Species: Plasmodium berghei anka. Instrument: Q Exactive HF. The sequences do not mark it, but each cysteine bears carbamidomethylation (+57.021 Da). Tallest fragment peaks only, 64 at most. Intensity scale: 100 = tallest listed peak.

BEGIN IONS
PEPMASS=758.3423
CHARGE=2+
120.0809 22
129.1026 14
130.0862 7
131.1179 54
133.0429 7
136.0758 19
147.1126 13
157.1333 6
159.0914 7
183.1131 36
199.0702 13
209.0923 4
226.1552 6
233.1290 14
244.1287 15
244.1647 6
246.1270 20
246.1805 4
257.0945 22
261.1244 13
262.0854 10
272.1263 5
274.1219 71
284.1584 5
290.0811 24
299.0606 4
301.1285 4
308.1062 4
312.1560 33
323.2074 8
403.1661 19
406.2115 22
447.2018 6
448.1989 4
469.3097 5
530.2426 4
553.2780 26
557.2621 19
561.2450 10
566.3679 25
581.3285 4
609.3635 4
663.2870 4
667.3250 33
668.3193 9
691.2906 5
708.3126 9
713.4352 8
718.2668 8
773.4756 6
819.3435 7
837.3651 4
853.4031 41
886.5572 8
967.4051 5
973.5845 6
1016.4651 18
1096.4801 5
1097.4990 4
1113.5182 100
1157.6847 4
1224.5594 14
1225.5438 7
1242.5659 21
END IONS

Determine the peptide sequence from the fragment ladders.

Precursor m/z 758.3423 at 2+ works out to 1514.670 Da neutral mass.

y ions: C-terminus first, starting mass water plus a proton (19.018):
y1 147.1126: +128.0948 = K
y2 246.1805: +99.0679 = V
y3 406.2115: +160.0310 = C(+57.02)
y4 553.2780: +147.0665 = F
y5 667.3250: +114.0470 = N
y6 853.4031: +186.0781 = W
y7 1016.4651: +163.0620 = Y
y8 1113.5182: +97.0531 = P
y9 1242.5659: +129.0477 = E
From the final y ion to the whole peptide (MH+): 273.11 = possibly C(+57.02) + L/I, or S + W (order not shown)

b series, N-terminal residue first, counted from a proton (1.007):
b2 274.1219: +273.1146 = possibly C(+57.02) + L/I, or S + W (order not shown)
b3 403.1661: +129.0442 = E
b5 663.2870: +260.1209 = possibly L/I + M(+15.99), or P + Y (order not shown)

Combined: <273.1146>EPYWNFCVK. These steps give only the mass of each gap.

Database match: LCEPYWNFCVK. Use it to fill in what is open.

273.1146 Da is LC(cam), whose residues add up to 273.115.
Its calculated mass is 1514.669 Da, and the precursor gives 1514.670.

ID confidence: confident
Peak annotations: F immonium (120.0809), y1-H2O+ (129.1026), y1-NH3+ (130.0862), C(cam) immonium (133.0429), Y immonium (136.0758), y1+ (147.1126), W immonium (159.0914), int PY-CO (233.1290), a2+ (246.1270), y2+ (246.1805), int PY (261.1244), int CE-CO (262.0854), b2+ (274.1219), int CE (290.0811), int WN (301.1285), int FC (308.1062), b3+ (403.1661), y3+ (406.2115), int PYW (447.2018), int WNF (448.1989), y4+ (553.2780), y8++ (557.2621), int PYWN (561.2450), b5+ (663.2870), y5+ (667.3250), y5+ 13C (668.3193), int PYWNF (708.3126), y6+ (853.4031), y7+ (1016.4651), y8+ (1113.5182), y9-H2O+ (1224.5594), y9-NH3+ (1225.5438), y9+ (1242.5659)